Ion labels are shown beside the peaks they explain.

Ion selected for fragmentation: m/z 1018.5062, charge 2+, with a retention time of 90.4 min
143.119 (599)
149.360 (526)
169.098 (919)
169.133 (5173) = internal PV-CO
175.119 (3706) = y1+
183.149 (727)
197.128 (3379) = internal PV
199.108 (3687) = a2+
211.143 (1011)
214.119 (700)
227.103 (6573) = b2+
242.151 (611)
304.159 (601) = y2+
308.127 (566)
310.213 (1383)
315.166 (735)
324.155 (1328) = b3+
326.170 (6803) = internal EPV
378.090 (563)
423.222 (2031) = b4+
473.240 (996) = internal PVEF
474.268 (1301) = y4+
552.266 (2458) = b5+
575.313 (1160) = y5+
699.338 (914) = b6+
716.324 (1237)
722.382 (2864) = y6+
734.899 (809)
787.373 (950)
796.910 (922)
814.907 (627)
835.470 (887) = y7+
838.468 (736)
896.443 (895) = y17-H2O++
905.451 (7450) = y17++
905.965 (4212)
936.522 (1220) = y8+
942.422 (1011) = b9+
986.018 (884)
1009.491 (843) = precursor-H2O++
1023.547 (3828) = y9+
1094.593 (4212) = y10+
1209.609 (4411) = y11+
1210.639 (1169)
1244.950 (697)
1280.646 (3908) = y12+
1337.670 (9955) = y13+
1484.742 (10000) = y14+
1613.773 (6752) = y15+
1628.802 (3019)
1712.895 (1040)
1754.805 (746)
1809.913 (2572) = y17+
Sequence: PEPVEFGADASTLFTGIER - 0.99
Mods: none
Theoretical neutral mass: 2034.9898 Da
Share of listed intensity explained: 80%
Backbone bonds with an ion: 16 of 18
Order not shown by the fragments: P1-E2, G16-I17

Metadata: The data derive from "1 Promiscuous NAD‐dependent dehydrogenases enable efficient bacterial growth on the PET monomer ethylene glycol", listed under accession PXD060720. Source organism: Paracoccus denitrificans SD1. Sample conditions: material: cells. Digestion protease: trypsin. Fragment spectra were generated by HCD and measured on Orbitrap Exploris 480.